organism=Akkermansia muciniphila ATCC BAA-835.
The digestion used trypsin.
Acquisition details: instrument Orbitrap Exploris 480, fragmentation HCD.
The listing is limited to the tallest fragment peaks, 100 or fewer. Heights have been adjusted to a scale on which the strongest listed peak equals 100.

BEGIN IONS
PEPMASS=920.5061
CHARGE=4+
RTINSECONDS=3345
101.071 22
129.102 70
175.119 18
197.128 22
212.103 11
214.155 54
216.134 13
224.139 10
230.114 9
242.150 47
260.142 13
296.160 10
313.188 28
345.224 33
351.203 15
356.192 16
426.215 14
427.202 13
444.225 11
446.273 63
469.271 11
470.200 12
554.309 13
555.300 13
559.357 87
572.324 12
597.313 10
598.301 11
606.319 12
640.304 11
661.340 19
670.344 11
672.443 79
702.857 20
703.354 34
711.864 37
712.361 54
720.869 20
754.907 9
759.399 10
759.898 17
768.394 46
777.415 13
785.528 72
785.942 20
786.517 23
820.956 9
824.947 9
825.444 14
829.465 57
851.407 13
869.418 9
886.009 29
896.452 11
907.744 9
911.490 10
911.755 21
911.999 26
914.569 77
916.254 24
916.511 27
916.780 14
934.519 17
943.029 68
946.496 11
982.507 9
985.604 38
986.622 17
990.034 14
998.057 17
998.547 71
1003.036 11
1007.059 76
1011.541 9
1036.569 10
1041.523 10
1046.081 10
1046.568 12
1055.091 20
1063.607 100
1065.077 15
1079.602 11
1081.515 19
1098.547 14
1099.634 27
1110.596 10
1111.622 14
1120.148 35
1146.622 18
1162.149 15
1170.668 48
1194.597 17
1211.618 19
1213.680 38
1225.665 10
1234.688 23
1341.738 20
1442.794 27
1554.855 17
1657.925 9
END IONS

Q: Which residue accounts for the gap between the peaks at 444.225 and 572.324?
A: A difference of 128.099 is observed; it matches lysine (K), residue mass 128.095.

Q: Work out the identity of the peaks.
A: 101.071 (a1), 175.119 (y1), 212.103 (internal-QT-H2O), 214.155 (a2), 216.134 (internal-SK), 224.139 (b2-H2O), 230.114 (internal-QT), 242.150 (b2), 260.142 (internal-MK), 296.160 (b3-NH3), 313.188 (b3), 345.224 (y3), 356.192 (internal-LQN), 426.215 (b4-H2O), 427.202 (b4-NH3), 444.225 (b4), 446.273 (y4), 470.200 (internal-PGWE), 554.309 (b5-H2O), 555.300 (b5-NH3), 559.357 (y5), 572.324 (b5), 597.313 (b11-H2O 2+), 606.319 (b11 2+), 661.340 (b12-H2O 2+), 670.344 (b12 2+), 672.443 (y6), 711.864 (b13-H2O 2+), 712.361 (b13-NH3 2+), 720.869 (b13 2+), 777.415 (b14 2+), 785.528 (y7), 785.942 (y14 2+), 820.956 (y15-NH3 2+), 824.947 (b15-H2O 2+), 825.444 (b15-NH3 2+), 829.465 (y15 2+), 886.009 (y16 2+), 914.569 (y8), 916.254 (p-NH3 4+), 916.511 (p-NH3 4+ 13C), 934.519 (y17-NH3 2+), 943.029 (y17 2+), 946.496 (b17-NH3 2+), 985.604 (y9), 998.057 (y18-H2O 2+), 998.547 (y18-NH3 2+), 1003.036 (b18-NH3 2+), 1007.059 (y18 2+), 1011.541 (b18 2+), 1036.569 (y28 3+), 1041.523 (b9), 1055.091 (y19-NH3 2+), 1063.607 (y19 2+), 1081.515 (b10-NH3), 1098.547 (b10), 1099.634 (y10), 1110.596 (b20-NH3 2+), 1111.622 (y20-NH3 2+), 1120.148 (y20 2+), 1146.622 (y31 3+), 1162.149 (y21-NH3 2+), 1170.668 (y21 2+), 1194.597 (b11-NH3), 1211.618 (b11), 1213.680 (y11), 1234.688 (y22 2+), 1341.738 (y12), 1442.794 (y13), 1657.925 (y15)

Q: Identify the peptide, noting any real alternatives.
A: QLAMKPGWEGLQTLLQNISKTQNNAELLLTGLR
Probability: 0.99